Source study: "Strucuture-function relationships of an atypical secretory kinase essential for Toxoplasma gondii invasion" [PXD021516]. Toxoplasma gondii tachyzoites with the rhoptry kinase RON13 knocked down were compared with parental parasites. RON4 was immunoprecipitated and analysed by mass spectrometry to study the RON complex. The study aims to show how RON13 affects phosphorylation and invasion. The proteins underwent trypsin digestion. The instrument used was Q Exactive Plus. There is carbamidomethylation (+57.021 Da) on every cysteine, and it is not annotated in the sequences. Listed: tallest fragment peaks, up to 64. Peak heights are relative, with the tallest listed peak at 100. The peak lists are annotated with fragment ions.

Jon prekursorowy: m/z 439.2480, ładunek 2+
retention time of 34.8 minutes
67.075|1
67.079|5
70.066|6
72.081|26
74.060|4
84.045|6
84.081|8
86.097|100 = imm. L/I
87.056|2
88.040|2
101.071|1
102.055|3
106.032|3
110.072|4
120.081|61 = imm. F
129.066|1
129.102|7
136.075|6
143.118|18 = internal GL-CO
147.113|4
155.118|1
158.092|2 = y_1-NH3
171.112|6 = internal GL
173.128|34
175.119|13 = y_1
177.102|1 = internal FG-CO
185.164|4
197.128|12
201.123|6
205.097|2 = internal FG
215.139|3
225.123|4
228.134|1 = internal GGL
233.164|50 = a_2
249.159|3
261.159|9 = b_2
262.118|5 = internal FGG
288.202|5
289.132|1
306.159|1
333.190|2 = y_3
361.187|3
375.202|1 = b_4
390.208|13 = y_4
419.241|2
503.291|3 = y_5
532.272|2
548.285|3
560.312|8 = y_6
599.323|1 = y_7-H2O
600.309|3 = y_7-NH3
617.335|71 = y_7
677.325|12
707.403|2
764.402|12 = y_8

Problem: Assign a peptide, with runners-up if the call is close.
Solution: LFGGLGSAR [0.99]

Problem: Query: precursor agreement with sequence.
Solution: By calculation the m/z is 439.2482, which means an error of -0.3 ppm.

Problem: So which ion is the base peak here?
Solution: The peak at m/z 86.097 is imm. L/I: the immonium ion of leucine or isoleucine.

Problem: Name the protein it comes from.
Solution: Microtubule-binding protein (TGGT1_249990, S7V0P7), residues 430 to 438.